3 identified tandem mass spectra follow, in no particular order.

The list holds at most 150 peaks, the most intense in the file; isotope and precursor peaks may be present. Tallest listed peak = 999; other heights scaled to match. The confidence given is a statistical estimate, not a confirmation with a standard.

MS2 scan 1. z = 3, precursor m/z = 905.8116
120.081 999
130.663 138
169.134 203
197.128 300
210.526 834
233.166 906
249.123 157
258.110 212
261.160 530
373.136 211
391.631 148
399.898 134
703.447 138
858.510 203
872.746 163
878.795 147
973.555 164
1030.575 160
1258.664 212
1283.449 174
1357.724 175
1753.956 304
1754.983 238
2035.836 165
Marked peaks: [(858.510, "y7"), (973.555, "y8 +D"), (1030.575, "y9 +G"), (1258.664, "y11 +EV"), (1357.724, "y12 +V"), (1753.956, "y16"), (261.160, "b2 +IF"), (233.166, "a2"), (169.134, "internal PV-CO"), (197.128, "internal PV"), (249.123, "internal FT"), (120.081, "F immonium")]
Top hit: IFTDDGEAIPVTVVEVGDNRVTQIK, highly likely, 90%

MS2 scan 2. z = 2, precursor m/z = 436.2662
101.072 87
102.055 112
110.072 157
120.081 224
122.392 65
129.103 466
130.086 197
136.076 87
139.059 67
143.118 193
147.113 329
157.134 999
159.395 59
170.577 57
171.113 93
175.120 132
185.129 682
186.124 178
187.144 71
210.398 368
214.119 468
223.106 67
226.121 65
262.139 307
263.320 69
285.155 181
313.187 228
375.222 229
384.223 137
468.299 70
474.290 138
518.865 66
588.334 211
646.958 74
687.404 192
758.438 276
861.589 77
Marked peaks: [(147.113, "y1 +K"), (262.139, "y2 +D"), (375.222, "y3 +L"), (474.290, "y4 +V"), (588.334, "y5 +N"), (687.404, "y6 +V"), (758.438, "y7 +A"), (185.129, "b2 +LA"), (129.103, "y1-H2O"), (130.086, "y1-NH3"), (157.134, "a2"), (143.118, "internal AV-CO"), (171.113, "internal AV"), (186.124, "internal VN-CO"), (214.119, "internal VN"), (285.155, "internal AVN"), (313.187, "internal VNV"), (384.223, "internal AVNV")]
Top hit: LAVNVLDK, almost certain, 99%

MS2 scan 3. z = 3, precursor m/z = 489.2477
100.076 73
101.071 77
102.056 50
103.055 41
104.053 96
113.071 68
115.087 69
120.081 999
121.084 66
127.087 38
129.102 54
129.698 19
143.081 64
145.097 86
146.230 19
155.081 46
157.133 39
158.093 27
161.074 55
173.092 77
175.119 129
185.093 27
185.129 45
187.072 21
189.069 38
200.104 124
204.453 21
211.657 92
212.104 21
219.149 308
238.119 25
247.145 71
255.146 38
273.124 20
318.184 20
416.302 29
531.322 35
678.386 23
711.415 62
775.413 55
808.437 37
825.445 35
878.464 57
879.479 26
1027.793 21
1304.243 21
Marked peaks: [(175.119, "y1 +R"), (416.302, "y3 +LK"), (531.322, "y4 +D"), (775.413, "y6 +PM(ox)"), (247.145, "b2 +FV"), (318.184, "b3 +A"), (158.093, "y1-NH3"), (711.415, "y6-CH4SO"), (219.149, "a2"), (115.087, "internal AA-CO"), (143.081, "internal AA"), (161.074, "internal GM-CO"), (189.069, "internal GM"), (200.104, "internal AAG"), (212.104, "internal NP"), (104.053, "M immonium"), (120.081, "F immonium"), (121.084, "F immonium M+1")]
Top hit: FVAAGMNPM(ox)DLKR, almost certain, 98%

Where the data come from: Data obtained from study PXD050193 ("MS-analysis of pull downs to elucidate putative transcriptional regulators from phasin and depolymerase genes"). This one is from Cupriavidus necator H16. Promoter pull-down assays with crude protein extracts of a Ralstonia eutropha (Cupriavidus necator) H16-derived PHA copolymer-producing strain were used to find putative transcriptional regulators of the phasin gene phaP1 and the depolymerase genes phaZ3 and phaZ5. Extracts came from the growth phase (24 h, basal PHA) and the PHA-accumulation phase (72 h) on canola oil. The digesting enzyme was trypsin. The mass spectrometer was Q Exactive HF. Charge deconvolution was applied to those fragments whose charge was readable.